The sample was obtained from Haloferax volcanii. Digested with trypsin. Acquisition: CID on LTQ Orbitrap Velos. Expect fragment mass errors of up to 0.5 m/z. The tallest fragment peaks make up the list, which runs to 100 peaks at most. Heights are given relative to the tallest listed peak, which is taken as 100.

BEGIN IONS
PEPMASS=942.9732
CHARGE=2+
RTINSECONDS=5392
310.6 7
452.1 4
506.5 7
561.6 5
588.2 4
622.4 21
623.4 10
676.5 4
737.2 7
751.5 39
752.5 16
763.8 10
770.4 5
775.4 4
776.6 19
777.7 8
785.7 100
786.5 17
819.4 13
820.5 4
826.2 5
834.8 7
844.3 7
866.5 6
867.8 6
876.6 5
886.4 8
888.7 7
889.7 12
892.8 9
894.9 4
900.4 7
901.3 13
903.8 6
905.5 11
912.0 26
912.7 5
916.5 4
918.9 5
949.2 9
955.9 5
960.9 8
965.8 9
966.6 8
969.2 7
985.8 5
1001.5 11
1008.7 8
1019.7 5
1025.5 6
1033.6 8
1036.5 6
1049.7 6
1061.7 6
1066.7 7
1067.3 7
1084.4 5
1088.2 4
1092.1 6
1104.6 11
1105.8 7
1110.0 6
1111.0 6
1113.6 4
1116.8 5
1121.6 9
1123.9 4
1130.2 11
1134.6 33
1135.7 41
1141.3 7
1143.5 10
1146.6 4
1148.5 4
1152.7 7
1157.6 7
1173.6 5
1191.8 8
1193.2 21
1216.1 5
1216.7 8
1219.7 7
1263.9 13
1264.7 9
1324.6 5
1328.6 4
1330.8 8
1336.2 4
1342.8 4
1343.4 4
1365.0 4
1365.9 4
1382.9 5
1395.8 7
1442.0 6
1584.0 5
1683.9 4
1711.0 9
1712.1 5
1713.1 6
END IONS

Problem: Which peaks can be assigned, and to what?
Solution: 622.4 y5, 751.5 y6, 866.5 y7, 1121.6 y9, 785.7 y13(2+), 886.4 y15(2+), 1019.7 b9, 1134.6 b10, 1263.9 b11, 1711.0 b15, 1104.6 y9-NH3, 776.6 y13-H2O(2+), 623.4 y5 iso1, 752.5 y6 iso1, 1105.8 y9-NH3 iso1, 1264.7 b11 iso1, 1712.1 b15 iso1

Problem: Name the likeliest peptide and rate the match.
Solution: LSDFTLSRVDETFAQR (very strong)

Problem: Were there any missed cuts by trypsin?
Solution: 1, namely after R8.

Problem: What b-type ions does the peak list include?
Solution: b9, b10, b11 and b15.

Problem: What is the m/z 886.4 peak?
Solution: m/z 886.4 is identified as y15(2+), representing the last 15 residues (SDFTLSRVDETFAQR), charge 2+.

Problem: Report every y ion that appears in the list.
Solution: y5, y6, y7, y9, y13 and y15.